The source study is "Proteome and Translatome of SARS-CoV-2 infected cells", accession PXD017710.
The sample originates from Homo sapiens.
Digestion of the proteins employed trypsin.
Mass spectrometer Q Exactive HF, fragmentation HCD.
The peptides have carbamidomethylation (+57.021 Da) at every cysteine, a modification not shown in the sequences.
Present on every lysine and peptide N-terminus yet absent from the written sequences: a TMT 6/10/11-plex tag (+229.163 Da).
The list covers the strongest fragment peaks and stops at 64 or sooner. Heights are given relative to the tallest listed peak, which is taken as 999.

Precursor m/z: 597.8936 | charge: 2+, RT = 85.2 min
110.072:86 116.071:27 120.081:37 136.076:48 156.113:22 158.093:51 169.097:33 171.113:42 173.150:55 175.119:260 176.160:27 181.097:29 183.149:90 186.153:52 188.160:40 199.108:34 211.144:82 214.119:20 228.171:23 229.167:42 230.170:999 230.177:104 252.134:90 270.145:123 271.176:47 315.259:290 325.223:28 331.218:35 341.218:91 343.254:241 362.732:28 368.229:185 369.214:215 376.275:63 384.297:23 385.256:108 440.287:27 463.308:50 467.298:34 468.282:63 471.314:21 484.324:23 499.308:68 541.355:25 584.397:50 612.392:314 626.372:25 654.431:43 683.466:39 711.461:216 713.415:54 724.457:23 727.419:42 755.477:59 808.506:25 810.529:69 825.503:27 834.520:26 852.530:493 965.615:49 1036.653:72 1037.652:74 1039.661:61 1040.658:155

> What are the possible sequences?
LPTAVVPLR, probability 0.99

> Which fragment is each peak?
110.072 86 unassigned
116.071 27 unassigned
120.081 37 unassigned
136.076 48 unassigned
156.113 22 unassigned
158.093 51 y1-NH3
169.097 33 unassigned
171.113 42 internal-AV
173.150 55 unassigned
175.119 260 y1
176.160 27 unassigned
181.097 29 internal-PT-H2O
183.149 90 internal-PL-CO
186.153 52 unassigned
188.160 40 unassigned
199.108 34 internal-PT
211.144 82 internal-PL
214.119 20 unassigned
228.171 23 unassigned
229.167 42 unassigned
230.170 999 whole tag
230.177 104 unassigned
252.134 90 internal-PTA-H2O
270.145 123 internal-PTA
271.176 47 y2-NH3
315.259 290 a1
325.223 28 unassigned
331.218 35 unassigned
341.218 91 unassigned
343.254 241 b1
362.732 28 unassigned
368.229 185 y3-NH3
369.214 215 internal-PTAV
376.275 63 unassigned
384.297 23 unassigned
385.256 108 y3
440.287 27 unassigned
463.308 50 unassigned
467.298 34 y4-NH3
468.282 63 internal-PTAVV
471.314 21 unassigned
484.324 23 y4
499.308 68 unassigned
541.355 25 b3
584.397 50 a4
612.392 314 b4
626.372 25 unassigned
654.431 43 y6
683.466 39 a5
711.461 216 b5
713.415 54 unassigned
724.457 23 unassigned
727.419 42 unassigned
755.477 59 y7
808.506 25 unassigned
810.529 69 b6
825.503 27 unassigned
834.520 26 y8-H2O
852.530 493 y8
965.615 49 unassigned
1036.653 72 unassigned
1037.652 74 unassigned
1039.661 61 unassigned
1040.658 155 unassigned

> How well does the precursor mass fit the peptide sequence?
Calculated m/z: 597.8922; error: +2.3 ppm.